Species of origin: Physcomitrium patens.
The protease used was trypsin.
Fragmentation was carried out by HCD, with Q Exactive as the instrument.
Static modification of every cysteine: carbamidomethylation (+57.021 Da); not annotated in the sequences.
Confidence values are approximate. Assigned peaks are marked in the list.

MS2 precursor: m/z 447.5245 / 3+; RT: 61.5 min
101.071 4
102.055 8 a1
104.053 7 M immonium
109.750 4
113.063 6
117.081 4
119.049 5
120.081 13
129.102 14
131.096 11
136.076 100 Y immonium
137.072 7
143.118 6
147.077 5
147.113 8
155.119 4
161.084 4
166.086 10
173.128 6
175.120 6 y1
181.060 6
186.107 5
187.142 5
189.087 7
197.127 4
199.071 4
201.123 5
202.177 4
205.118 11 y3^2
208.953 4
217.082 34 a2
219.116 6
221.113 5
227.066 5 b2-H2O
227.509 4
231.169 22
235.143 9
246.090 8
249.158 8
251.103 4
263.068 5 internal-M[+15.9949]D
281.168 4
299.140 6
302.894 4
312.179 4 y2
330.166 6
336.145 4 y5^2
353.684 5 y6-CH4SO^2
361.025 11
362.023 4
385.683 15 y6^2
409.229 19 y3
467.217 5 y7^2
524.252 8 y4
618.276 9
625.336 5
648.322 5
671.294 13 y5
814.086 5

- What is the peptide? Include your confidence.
  EDYYVM[+15.9949]DPHR (99%)

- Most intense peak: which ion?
  The peak at m/z 136.076 belongs to Y immonium, i.e. the immonium ion of tyrosine.

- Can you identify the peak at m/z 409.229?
  m/z 409.229 corresponds to y3, i.e. the last 3 residues (PHR), charge 1+.

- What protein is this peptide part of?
  Glutamate decarboxylase (LOC112291391, A0A2K1JIQ4), residues 189 to 198.

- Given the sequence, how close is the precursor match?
  Error +1.0 ppm vs. calculated m/z 447.5240.